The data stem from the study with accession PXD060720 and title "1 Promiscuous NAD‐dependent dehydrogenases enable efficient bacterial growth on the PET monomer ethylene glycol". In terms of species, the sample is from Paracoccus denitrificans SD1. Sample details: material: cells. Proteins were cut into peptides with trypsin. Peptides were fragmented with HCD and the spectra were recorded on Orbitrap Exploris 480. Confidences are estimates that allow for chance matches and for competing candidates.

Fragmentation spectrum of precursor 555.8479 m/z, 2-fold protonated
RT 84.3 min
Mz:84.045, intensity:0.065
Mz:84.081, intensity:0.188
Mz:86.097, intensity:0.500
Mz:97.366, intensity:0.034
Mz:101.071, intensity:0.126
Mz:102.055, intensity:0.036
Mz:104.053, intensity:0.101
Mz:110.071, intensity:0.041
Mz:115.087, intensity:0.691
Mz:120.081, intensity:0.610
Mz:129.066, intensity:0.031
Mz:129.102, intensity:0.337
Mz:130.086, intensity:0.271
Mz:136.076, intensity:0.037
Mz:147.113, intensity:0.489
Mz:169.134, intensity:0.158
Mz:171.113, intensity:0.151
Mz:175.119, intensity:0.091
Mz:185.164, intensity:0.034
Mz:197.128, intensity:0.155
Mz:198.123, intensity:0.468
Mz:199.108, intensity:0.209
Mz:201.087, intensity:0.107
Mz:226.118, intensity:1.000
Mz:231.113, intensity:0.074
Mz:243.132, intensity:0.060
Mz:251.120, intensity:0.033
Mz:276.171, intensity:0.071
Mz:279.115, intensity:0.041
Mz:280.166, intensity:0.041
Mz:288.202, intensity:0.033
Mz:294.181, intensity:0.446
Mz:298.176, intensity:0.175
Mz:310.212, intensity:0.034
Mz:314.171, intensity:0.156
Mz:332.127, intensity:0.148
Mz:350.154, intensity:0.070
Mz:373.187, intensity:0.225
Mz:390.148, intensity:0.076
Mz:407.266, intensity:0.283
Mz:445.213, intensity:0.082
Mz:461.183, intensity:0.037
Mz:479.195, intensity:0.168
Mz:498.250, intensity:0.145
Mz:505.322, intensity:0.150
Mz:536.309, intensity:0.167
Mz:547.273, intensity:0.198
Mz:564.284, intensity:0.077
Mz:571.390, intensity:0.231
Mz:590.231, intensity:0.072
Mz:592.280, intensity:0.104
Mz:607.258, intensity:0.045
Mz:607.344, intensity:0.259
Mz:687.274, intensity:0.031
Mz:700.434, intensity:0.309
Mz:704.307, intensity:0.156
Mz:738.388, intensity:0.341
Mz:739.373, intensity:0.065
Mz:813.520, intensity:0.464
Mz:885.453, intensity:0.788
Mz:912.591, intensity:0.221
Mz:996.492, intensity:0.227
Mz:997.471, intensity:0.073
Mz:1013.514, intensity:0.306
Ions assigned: y1 +R 175.12, y2 +L 288.20, y5 +GLL 571.39, y6 +E 700.43, y7 +L 813.52, y7++ 407.27, y8 +V 912.59, y9++ +P 505.32, b2 +TP 199.11, b3 +V 298.18, b3-H2O 280.17, a2 171.11, internal PVL 310.21, immonium E-H2O 84.05, immonium L/I 86.10, immonium E 102.06
Possible identities:
1. TPVLEGLLLR - very high
Formula: C51H91N13O14 | Error: +0.4 ppm | Intensity explained: 24% | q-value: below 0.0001 | Protein match: ATPase AAA-2 domain protein (Pden_2440, A1B4T3) | Taxon: Paracoccus denitrificans | Stretches of unproven order: G6-L8